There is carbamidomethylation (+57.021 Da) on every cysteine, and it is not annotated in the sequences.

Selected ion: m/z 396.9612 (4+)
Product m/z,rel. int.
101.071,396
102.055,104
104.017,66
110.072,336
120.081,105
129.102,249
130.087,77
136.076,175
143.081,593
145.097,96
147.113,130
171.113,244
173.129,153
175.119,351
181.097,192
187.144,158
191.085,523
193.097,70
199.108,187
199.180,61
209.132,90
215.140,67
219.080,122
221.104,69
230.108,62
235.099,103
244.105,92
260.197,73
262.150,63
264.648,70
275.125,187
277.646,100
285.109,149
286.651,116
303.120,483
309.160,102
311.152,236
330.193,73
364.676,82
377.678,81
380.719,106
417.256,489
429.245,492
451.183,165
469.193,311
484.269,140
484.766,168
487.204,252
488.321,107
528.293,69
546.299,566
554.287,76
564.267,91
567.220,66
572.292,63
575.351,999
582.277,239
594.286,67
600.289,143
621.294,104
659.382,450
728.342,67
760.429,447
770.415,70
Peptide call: (+27.99)-HHPSIQPTLEGGKR
Estimated probability: 0.70
Could also be: HHPS(+27.99)IQPTLEGGKR, probability 0.15
Localization is not certain.
Source protein: Electron transfer flavoprotein-ubiquinone oxidoreductase, mitochondrial (Etfdh, Q921G7); Position in protein: 344-357; Protein's organism: Mus musculus; Measured neutral mass: 1583.816 Da
Marked peaks under the best match:
175.12,y1
417.26,y4
209.13,y4^2
546.30,y5
659.38,y6
330.19,y6^2
760.43,y7
380.72,y7^2
429.25,y8^2
303.12,b2
487.20,b4
244.11,b4^2
600.29,b5
728.34,b6
364.68,b6^2
528.29,y5-H2O
264.65,y5-H2O^2
484.27,y9-H2O^2
484.77,y9-NH3^2
285.11,b2-H2O
469.19,b4-H2O
235.10,b4-H2O^2
582.28,b5-H2O
275.13,a2
572.29,a5
171.11,internal-PT-CO
181.10,internal-PT-H2O
187.14,internal-TL-CO
199.11,internal-PT
215.14,internal-TL
101.07,Q immonium
102.06,E immonium
110.07,H immonium

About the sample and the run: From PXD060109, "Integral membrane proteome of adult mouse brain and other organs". Species sampled: Mus musculus. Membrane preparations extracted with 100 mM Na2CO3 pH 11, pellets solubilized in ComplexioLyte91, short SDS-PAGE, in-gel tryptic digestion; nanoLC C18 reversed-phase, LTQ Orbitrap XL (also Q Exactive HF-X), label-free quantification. Digest: trypsin.